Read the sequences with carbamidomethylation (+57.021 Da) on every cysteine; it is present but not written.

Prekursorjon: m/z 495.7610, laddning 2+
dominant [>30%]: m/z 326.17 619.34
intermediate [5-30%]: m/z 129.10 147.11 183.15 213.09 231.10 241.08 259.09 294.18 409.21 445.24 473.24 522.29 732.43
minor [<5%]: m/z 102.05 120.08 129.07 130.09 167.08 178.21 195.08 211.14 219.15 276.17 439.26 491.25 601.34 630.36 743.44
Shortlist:
  EEIPLDFK, high
Error: +0.5 ppm | Intensity explained: 90% | Backbone bonds with an ion: 6 of 7 | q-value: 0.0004 | Precursor neutral mass: 989.507 Da | Residues whose order the peaks leave open: none
Matched peaks: 102.05 a1; 120.08 imm F; 129.10 y1-18; 130.09 y1-17; 147.11 y1; 183.15 internal-IP-28; 211.14 internal-IP; 231.10 a2; 241.08 b2-18; 259.09 b2; 276.17 y2-18; 294.18 y2; 326.17 internal-PLD; 409.21 y3; 439.26 internal-IPLD; 473.24 internal-PLDF; 522.29 y4; 601.34 y5-18; 619.34 y5; 732.43 y6

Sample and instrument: For digestion, trypsin was used. The instrument was Orbitrap Fusion Lumos.